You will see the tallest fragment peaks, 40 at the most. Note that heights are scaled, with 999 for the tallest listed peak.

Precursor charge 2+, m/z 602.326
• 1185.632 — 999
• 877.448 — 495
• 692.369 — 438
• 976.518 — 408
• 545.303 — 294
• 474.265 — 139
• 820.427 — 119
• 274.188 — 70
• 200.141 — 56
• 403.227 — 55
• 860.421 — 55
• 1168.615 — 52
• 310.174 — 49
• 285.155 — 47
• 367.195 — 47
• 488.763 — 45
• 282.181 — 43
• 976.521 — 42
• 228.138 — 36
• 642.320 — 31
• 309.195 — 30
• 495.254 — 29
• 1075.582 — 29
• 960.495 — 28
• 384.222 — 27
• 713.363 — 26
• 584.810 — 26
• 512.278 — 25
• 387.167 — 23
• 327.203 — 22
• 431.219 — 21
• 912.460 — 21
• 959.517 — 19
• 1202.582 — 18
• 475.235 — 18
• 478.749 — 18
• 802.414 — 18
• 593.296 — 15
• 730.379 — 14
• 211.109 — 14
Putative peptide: QVVGQFAAEVR
Confidence in the match: 99%
Runners-up: none in contention
Mods: none | Formula: C53H86N16O16 | Calculated mass: 1202.6408 Da | Share of listed intensity explained: 57% | Taxon: Akkermansia muciniphila
Identified fragments: 200.14 [a2], 211.11 [b2-NH3], 274.19 [y2], 285.16 [internal VGQ], 309.20 [b3-H2O], 310.17 [b3-NH3], 327.20 [b3], 367.20 [b4-NH3], 384.22 [b4], 403.23 [y3], 474.27 [y4], 488.76 [y9++], 495.25 [b5-NH3], 512.28 [b5], 545.30 [y5], 642.32 [b6-NH3], 692.37 [y6], 713.36 [b7-NH3], 730.38 [b7], 802.41 [y7-H2O], 820.43 [y7], 860.42 [y8-NH3], 877.45 [y8], 912.46 [b9-H2O], 976.52 [y9], 1075.58 [y10]

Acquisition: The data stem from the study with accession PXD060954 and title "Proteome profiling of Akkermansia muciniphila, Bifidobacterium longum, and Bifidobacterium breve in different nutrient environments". The biological source of the sample is Akkermansia muciniphila ATCC BAA-835. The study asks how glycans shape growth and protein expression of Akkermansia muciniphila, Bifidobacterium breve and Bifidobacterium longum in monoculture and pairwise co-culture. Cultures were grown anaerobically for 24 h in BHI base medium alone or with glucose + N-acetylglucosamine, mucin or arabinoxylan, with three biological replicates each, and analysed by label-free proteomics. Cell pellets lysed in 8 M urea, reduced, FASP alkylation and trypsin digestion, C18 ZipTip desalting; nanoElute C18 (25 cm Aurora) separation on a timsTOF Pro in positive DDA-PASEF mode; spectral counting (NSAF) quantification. The sample: strain: ATCC BAA-835; treatment: monoculture; medium: BHI base medium; material: cell pellet; time: 24 h. Protease: trypsin. Source instrument: timsTOF Pro.